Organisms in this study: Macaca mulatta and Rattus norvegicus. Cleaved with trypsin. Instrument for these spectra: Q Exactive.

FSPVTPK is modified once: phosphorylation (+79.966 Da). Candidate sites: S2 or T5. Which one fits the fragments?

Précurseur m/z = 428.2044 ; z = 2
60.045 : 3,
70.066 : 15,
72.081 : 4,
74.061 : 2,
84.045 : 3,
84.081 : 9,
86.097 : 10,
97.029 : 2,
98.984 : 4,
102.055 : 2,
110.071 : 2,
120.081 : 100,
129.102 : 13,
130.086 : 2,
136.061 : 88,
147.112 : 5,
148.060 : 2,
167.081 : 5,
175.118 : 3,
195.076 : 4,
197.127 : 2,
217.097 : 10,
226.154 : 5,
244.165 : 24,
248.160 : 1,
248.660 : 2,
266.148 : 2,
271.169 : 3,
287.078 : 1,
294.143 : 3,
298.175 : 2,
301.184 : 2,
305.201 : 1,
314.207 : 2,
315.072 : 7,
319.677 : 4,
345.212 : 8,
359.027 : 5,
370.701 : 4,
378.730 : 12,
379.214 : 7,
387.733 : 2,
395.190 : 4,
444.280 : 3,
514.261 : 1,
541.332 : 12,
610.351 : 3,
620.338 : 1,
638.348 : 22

Agreement with b2 at 315.072, y3 at 345.212 and y5 at 541.332 is found for S2 but not for T5. The residue carrying it is S2: FS[+79.9663]PVTPK.

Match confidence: 99%
Marked peaks:
Imm-F: 120.081
y2: 244.165
Imm-P: 70.066
y1-H2O: 129.102
y5: 541.332
b2-H3PO4: 217.097
Imm-K-NH3: 84.081
y3: 345.212
prec-H3PO4^2: 379.214
b2: 315.072
y2-H2O: 226.154
y1: 147.112
Imm-V: 72.081
y4: 444.280
y5^2: 271.169
y6-H3PO4: 610.351
y1-NH3: 130.086
PVT internal: 298.175
Imm-T: 74.061
PV internal: 197.127
b5-H3PO4: 514.261
a2: 287.078